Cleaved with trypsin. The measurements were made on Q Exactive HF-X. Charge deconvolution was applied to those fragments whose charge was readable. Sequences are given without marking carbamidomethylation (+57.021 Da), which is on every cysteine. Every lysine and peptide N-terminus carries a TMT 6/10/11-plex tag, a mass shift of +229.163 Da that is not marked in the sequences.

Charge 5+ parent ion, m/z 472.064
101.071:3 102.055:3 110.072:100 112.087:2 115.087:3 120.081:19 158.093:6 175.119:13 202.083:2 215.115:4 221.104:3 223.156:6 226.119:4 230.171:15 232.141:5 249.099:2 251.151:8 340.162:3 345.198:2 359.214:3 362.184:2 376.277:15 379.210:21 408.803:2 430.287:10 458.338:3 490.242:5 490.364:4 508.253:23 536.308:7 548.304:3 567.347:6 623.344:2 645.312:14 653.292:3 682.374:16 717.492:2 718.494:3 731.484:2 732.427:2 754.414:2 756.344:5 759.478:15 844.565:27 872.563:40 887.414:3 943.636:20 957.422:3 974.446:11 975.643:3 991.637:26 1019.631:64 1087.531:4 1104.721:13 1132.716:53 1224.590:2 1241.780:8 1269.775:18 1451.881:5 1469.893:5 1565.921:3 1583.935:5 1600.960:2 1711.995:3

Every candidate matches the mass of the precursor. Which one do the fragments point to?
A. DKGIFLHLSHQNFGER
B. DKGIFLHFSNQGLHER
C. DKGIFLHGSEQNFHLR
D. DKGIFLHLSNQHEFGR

Answer D: DKGIFLHLSNQHEFGR.

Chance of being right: 0.99
Marked peaks: {"101.071": "Q immonium", "102.055": "E immonium", "110.072": "H immonium", "112.087": "R-NH3 immonium", "120.081": "F immonium", "158.093": "y(1)-NH3", "175.119": "y(1)", "202.083": "int. SN", "215.115": "y(2)-NH3", "223.156": "int. LH-CO", "230.171": "cleaved tag", "232.141": "y(2)", "251.151": "int. LH", "345.198": "b(1)", "362.184": "y(3)-NH3", "379.210": "y(3)", "490.242": "y(4)-H2O", "508.253": "y(4)", "645.312": "y(5)", "731.484": "a(3)", "756.344": "y(6)-NH3", "759.478": "b(3)", "844.565": "a(4)", "872.563": "b(4)", "887.414": "y(7)", "957.422": "y(8)-NH3", "974.446": "y(8)", "991.637": "a(5)", "1019.631": "b(5)", "1087.531": "y(9)", "1104.721": "a(6)", "1132.716": "b(6)", "1224.590": "y(10)", "1241.780": "a(7)", "1269.775": "b(7)", "1451.881": "b(9)-H2O", "1469.893": "b(9)", "1565.921": "b(10)-H2O", "1583.935": "b(10)", "1711.995": "b(11)"}